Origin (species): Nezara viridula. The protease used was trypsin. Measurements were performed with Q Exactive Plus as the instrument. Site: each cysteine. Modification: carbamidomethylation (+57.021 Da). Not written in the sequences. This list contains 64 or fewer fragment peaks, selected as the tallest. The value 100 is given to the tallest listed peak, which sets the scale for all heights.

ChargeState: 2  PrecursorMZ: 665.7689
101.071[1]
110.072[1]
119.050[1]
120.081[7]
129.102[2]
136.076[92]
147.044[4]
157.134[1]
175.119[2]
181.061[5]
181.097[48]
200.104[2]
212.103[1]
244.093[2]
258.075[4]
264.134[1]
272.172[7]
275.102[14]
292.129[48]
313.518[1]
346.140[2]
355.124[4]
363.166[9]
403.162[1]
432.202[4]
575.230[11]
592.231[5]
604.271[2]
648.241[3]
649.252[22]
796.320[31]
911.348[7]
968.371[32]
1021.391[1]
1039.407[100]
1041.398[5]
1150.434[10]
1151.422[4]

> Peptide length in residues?
Length: 11 residues.

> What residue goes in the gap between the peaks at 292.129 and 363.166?
The gap amounts to 71.037; the matching residue is alanine (A) at residue mass 71.037.

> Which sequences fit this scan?
YQAGDFGCCPR
Assignment confidence: 0.99
Runners-up: none found

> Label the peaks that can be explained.
Imm-Q (101.071) | Imm-F (120.081) | Imm-Y (136.076) | y1 (175.119) | int. QA (200.104) | int. AGD (244.093) | a2 (264.134) | y2 (272.172) | b2-NH3 (275.102) | b2 (292.129) | b3-NH3 (346.140) | b3 (363.166) | b4-NH3 (403.162) | y3 (432.202) | y10-H2O++ (575.230) | y4 (592.231) | y5 (649.252) | y6 (796.320) | y7 (911.348) | y8 (968.371) | y9-H2O (1021.391) | y9 (1039.407) | y10-NH3 (1150.434)

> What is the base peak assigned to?
It is y9 at m/z 1039.407: the last 9 residues (AGDFGCCPR), charge 1+.

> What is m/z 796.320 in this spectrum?
The peak at m/z 796.320 is the ion y6, which here means the last 6 residues (FGCCPR), charge 1+.